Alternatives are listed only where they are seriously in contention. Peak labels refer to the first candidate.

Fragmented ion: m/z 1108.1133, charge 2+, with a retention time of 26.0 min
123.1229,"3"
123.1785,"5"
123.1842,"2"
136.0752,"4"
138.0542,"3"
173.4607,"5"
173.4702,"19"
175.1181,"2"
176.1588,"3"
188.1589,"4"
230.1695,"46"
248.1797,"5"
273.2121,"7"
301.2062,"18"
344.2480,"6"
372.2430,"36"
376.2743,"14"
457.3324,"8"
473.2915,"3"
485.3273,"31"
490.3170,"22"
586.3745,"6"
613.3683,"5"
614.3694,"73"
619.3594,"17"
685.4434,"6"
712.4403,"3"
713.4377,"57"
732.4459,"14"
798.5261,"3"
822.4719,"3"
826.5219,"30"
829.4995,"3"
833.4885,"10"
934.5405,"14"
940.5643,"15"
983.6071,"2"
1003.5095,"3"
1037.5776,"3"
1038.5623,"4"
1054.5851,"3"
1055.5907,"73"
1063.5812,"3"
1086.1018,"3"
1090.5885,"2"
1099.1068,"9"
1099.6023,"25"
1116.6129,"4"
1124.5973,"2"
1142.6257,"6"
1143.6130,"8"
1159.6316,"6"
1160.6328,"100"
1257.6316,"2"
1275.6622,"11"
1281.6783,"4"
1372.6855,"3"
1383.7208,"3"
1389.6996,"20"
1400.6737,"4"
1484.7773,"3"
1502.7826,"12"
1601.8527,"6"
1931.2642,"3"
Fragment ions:
376.27	y1
490.32	y2
619.36	y3
732.45	y4
833.49	y5
934.54	y6
1063.58	y7
1160.63	y8
1275.66	y9
1389.70	y10
1502.78	y11
1601.85	y12
301.21	b1
372.24	b2
485.33	b3
614.37	b4
713.44	b5
826.52	b6
940.56	b7
1055.59	b8
1281.68	b10
473.29	y2-NH3
1142.63	y8-H2O
1143.61	y8-NH3
1372.69	y10-NH3
1484.78	y11-H2O
1037.58	b8-H2O
1038.56	b8-NH3
273.21	a1
344.25	a2
457.33	a3
586.37	a4
685.44	a5
798.53	a6
1099.11	precursor-H2O++
1099.60	precursor-NH3++
230.17	tag ion
Best match: [+229.1629]-AAIEVINDPETTLENK[+229.1629] (0.99)
PTMs: a TMT 6/10/11-plex tag on the N-terminus and a TMT 6/10/11-plex tag on K16
Calculated mass: 2214.2149 Da
Error: -1.3 ppm
Bonds covered: 15 of 15
Protein match: Putative nucleotide exchange factor (CTHT_0062080, G0SE16)
Residues: 83-98
Order taken from the database: none

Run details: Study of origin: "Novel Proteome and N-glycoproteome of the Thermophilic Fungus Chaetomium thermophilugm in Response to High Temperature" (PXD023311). The sample material stems from Thermochaetoides thermophila. Experimental condition: strain: CGMCC 3.17990; material: mycelium; medium: CCM medium; time: 3 days growth; temperature: 30, 50 and 55 °C mixed in one TMT set; fraction: 7. Digested with trypsin. Measured on Q Exactive Plus (HCD).